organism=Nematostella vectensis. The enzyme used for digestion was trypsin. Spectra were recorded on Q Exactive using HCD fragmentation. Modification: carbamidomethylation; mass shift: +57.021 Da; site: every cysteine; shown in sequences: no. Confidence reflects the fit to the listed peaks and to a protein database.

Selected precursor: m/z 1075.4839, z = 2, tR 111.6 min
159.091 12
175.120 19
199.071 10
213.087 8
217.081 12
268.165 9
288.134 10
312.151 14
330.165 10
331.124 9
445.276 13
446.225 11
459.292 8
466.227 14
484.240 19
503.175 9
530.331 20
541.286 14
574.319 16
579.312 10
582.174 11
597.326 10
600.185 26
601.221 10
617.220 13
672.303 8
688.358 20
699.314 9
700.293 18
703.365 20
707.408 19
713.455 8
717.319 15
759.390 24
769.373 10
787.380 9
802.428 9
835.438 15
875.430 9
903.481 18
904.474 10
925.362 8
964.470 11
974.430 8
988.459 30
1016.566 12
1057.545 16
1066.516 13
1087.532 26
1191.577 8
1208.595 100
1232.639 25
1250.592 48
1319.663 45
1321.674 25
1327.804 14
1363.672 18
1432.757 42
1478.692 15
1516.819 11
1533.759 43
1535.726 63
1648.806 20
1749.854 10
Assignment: DTDGNNPDLPFEFNEANLK
Assignment confidence: 99%
Error: -3.1 ppm
Bonds covered: 10 of 18
Species: Nematostella vectensis
Precursor neutral mass: 2148.953 Da
Order not shown by the fragments: D1-T2, D3-N5, P7-D8, P10-F11, A16-K19
Ion assignments: 199.071 [b2-H2O], 217.081 [b2], 445.276 [y4], 503.175 [b5], 574.319 [y5], 600.185 [b6-NH3], 617.220 [b6], 688.358 [y6], 835.438 [y7], 925.362 [b9-NH3], 964.470 [y8], 1191.577 [y10-NH3], 1208.595 [y10], 1321.674 [y11], 1533.759 [y13]